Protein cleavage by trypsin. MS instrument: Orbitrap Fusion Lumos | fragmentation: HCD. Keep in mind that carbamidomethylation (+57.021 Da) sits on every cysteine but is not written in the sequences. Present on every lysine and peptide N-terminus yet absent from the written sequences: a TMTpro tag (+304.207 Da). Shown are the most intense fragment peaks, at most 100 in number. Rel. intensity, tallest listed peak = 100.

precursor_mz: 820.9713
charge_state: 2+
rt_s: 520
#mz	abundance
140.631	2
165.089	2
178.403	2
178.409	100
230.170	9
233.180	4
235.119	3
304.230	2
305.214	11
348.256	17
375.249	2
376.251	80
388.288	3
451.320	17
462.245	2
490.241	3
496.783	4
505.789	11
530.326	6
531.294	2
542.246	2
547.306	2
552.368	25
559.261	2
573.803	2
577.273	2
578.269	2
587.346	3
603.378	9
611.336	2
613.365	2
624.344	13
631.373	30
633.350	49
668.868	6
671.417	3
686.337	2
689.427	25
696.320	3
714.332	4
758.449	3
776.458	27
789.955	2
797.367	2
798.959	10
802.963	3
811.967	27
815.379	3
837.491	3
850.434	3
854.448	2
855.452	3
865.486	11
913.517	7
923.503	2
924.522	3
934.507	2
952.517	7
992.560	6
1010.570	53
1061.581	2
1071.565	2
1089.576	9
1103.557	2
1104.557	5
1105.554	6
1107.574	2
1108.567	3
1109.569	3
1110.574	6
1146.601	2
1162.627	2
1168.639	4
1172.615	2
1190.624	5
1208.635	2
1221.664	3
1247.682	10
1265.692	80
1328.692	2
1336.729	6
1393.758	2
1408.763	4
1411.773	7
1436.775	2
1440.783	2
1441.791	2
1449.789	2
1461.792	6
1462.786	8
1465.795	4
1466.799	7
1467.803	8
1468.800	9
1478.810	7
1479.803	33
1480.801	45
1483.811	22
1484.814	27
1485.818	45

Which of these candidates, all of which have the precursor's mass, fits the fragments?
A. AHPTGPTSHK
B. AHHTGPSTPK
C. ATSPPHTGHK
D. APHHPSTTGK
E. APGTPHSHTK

E, i.e. APGTPHSHTK.

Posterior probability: 99%
Fragment matches: [(235.119, "int(PH)"), (305.214, "intact tag"), (348.256, "a1"), (376.251, "b1"), (451.320, "y1"), (490.241, "int(PGTPH)"), (496.783, "y6-18^2+"), (505.789, "y6^2+"), (530.326, "b3"), (547.306, "y7-18^2+"), (552.368, "y2"), (577.273, "int(PGTPHS)"), (603.378, "a4"), (613.365, "b4-18"), (624.344, "y9-18^2+"), (631.373, "b4"), (633.350, "y9^2+"), (671.417, "y3-18"), (689.427, "y3"), (758.449, "y4-18"), (776.458, "y4"), (811.967, "p-18^2+"), (837.491, "a6"), (865.486, "b6"), (913.517, "y5"), (924.522, "a7"), (934.507, "b7-18"), (952.517, "b7"), (992.560, "y6-18"), (1010.570, "y6"), (1061.581, "a8"), (1071.565, "b8-18"), (1089.576, "b8"), (1162.627, "a9"), (1168.639, "y8"), (1172.615, "b9-18"), (1190.624, "b9"), (1247.682, "y9-18"), (1265.692, "y9")]